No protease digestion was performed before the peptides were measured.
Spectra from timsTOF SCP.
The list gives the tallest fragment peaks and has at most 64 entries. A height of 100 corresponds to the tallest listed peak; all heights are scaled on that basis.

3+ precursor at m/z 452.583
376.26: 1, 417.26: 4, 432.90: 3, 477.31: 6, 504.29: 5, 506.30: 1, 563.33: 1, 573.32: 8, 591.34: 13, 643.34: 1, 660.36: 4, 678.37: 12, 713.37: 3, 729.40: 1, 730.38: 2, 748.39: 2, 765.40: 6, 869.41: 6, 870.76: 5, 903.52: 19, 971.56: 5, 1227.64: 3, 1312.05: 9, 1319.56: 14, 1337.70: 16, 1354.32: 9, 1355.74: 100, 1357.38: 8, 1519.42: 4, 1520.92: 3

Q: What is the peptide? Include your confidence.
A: RLFSSSSNTTKK, 0.99

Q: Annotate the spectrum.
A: 376.26 (y3), 417.26 (b3), 477.31 (y4), 504.29 (b4), 563.33 (a5), 573.32 (b5-H2O), 591.34 (b5), 660.36 (b6-H2O), 678.37 (b6), 748.39 (b7-NH3), 765.40 (b7), 1355.74 (precursor)

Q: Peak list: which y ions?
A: y3 and y4.

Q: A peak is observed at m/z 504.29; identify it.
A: m/z 504.29, ion b4, the first 4 residues (RLFS), charge 1+.

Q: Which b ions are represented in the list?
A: b3, b4, b5, b6 and b7.